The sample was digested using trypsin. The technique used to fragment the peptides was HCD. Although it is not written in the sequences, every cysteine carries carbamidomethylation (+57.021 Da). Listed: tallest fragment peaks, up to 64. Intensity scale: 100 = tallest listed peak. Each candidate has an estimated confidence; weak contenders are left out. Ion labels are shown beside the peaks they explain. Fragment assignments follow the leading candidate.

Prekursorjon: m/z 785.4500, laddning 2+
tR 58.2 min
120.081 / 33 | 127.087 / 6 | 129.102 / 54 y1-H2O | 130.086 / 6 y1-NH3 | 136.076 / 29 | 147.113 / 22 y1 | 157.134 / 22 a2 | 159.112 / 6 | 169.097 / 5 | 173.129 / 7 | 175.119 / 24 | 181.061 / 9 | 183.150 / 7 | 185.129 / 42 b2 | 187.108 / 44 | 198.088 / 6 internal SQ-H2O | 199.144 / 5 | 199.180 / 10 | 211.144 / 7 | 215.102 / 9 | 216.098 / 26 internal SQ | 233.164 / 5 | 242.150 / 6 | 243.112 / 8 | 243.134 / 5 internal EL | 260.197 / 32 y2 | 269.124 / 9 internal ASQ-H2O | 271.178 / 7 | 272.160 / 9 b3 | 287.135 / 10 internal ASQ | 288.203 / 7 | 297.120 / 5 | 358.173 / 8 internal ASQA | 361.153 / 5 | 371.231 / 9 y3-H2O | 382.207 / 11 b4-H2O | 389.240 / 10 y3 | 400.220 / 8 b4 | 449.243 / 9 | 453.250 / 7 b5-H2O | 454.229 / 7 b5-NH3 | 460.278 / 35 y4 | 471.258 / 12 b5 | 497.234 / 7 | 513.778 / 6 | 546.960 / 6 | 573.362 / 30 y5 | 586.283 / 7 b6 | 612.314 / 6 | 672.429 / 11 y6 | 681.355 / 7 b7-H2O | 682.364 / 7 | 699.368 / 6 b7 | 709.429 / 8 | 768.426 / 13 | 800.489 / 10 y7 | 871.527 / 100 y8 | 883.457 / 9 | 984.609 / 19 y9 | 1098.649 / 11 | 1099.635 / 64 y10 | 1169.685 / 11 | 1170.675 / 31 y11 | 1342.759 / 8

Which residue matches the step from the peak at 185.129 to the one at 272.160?
A residue mass of 87.032, that of serine (S), matches the observed gap of 87.031.

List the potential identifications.
LASQAN(+0.98)IAQVLAELK
Confidence: high, 90%